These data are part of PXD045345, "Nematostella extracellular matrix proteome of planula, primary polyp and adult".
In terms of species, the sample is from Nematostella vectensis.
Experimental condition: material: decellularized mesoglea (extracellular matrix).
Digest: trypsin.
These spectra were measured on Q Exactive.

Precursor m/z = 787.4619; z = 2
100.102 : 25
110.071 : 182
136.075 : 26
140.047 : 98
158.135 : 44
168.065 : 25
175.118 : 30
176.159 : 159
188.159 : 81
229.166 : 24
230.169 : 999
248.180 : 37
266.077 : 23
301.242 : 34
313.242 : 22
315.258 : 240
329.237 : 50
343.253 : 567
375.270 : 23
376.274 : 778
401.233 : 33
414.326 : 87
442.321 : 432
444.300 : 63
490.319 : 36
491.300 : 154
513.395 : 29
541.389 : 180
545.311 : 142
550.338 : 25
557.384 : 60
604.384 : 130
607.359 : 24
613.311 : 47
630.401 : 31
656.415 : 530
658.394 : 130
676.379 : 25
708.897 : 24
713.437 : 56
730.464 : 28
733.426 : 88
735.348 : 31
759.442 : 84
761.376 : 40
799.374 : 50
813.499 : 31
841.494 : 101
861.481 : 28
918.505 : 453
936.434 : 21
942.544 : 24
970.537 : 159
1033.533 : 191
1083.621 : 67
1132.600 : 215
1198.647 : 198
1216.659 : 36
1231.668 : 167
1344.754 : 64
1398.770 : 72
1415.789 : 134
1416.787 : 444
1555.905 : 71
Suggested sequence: (+229.16)-LVVDGQEIDK(+229.16) (very high, 99%)
Modifications: a TMT 6/10/11-plex tag on the N-terminus and a TMT 6/10/11-plex tag on K10 | Chemical formula: C64[13C]8H122N14[15N]2O22 | Calculated mass: 1572.9129 Da | Backbone bonds with an ion: 9 of 9 | Protein match: Phosphoribosylformylglycinamidine synthase (NEMVEDRAFT_v1g79992, A7RFF5) | Location: 256-265 | Order not fixed by the main ion series: none
Explained peaks: y1 (376.27) | y2 (491.30) | y3 (604.38) | y4 (733.43) | y5 (861.48) | y6 (918.51) | y7 (1033.53) | y8 (1132.60) | y9 (1231.67) | b1 (343.25) | b2 (442.32) | b3 (541.39) | b4 (656.42) | b5 (713.44) | b6 (841.49) | b7 (970.54) | b8 (1083.62) | b9 (1198.65) | a1 (315.26) | a2 (414.33) | a3 (513.40) | a6 (813.50) | a7 (942.54) | intact tag (230.17)